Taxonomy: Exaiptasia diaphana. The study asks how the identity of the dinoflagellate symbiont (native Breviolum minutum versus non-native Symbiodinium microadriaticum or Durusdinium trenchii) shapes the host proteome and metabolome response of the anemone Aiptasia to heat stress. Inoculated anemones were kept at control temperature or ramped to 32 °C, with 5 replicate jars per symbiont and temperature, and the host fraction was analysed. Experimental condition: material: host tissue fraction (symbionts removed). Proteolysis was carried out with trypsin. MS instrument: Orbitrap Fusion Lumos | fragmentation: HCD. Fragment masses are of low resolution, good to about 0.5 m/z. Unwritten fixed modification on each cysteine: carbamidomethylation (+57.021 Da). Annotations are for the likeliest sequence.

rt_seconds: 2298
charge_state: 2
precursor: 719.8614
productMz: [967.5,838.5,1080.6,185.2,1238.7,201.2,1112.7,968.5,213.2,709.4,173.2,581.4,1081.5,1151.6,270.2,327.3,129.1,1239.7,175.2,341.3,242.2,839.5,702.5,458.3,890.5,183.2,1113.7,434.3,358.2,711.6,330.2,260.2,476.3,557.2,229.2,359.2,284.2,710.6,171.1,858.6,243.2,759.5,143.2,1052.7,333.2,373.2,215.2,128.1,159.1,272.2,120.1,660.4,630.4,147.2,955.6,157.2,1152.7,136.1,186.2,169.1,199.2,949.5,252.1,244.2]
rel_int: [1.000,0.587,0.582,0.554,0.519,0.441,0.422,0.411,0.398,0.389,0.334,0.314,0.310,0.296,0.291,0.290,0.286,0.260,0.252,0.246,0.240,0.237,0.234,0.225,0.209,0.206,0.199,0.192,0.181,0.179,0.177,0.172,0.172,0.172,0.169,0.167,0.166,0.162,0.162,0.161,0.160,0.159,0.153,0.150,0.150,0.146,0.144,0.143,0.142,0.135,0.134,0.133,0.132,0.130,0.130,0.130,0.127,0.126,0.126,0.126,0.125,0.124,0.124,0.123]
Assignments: y1 (175.2); y3 (333.2); y4 (434.3); y5 (581.4); y6 (709.4); y7 (838.5); y8 (967.5); y9 (1080.6); y10 (1151.6); y11 (1238.7); b2 (201.2); b4 (359.2); b8 (858.6); y1-H2O (157.2); y2-NH3 (215.2); y8-H2O (949.5); b2-H2O (183.2); b3-H2O (270.2); b4-H2O (341.3); a2 (173.2); a3 (260.2); Imm-F (120.1); y6 isotope (710.6); y7 isotope (839.5); y8 isotope (968.5); y9 isotope (1081.5); y10 isotope (1152.7); y11 isotope (1239.7)
Top candidate: VTSALEEQFTTGR, confident, 99%
Precursor mass error: -1.2 ppm
Matched intensity: 55%
Bonds covered: 10 of 12
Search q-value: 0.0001
Protein match: 40S ribosomal protein S8 (A0A913YF48)
Protein positions: 207-219
Order not shown by the fragments: V1-T2, T11-G12